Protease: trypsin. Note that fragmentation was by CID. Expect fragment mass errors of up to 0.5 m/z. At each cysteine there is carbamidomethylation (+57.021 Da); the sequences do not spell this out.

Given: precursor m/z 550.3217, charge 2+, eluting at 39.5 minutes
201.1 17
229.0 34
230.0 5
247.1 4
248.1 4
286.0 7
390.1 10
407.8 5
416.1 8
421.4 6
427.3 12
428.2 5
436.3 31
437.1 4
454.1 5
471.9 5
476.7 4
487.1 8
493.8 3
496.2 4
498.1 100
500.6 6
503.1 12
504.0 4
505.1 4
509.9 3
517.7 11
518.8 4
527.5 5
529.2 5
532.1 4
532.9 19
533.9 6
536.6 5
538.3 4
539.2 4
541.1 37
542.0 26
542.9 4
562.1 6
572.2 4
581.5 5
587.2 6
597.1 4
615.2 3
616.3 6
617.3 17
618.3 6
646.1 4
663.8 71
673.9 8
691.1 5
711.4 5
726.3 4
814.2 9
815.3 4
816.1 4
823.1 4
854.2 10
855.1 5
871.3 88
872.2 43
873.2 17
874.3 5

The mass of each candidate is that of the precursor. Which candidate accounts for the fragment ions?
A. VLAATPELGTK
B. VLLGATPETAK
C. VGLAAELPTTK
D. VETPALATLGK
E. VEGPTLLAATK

VEGPTLLAATK, choice E. The number of matched b and y ions is 3 for A, 3 for B, 5 for C, 7 for D and 12 for E.

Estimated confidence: near certain
Matched peaks:
y2 248.1
y4 390.1
y5 503.1
y6 616.3
y9 871.3
y9^2+ 436.3
b2 229.0
b3 286.0
b6 597.1
y9-H2O^2+ 427.3
a2 201.1
p-H2O^2+ 541.1
y5 13C 504.0
y9 13C 872.2